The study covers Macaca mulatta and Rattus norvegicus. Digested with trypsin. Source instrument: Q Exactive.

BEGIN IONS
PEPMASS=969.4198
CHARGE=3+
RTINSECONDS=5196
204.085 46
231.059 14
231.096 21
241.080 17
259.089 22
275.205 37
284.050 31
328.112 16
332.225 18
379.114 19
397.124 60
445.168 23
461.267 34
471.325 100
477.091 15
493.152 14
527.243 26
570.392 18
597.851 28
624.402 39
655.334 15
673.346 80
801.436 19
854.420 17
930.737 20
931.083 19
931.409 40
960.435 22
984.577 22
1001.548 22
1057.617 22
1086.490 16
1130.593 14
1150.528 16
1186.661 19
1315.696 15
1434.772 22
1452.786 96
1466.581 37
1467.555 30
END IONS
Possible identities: {"EESYESSGEHES[Phospho]LTMESLKPDEGKK": "outside chance, 25%", "EESYES[Phospho]SGEHESLTMESLKPDEGKK": "outside chance, 25%", "EESYESSGEHESLT[Phospho]MESLKPDEGKK": "outside chance, 20%", "EESYESS[Phospho]GEHESLTMESLKPDEGKK": "outside chance, 15%"}
The peaks do not settle the modification site.
Protein: Microtubule-associated protein 2 (Map2, P15146)
Residues: 1135-1159
Organism: Rattus norvegicus
Neutral mass: 2905.238 Da
Peak annotations (best match):
mz,ion
231.096,a2
241.080,b2-H2O
259.089,b2
275.205,y2
328.112,b3-H2O
332.225,y3
461.267,y4
527.243,internal PDEGK
655.334,y6-H2O
673.346,y6
801.436,y7
1001.548,y9
1130.593,y10
1150.528,y21-H3PO4++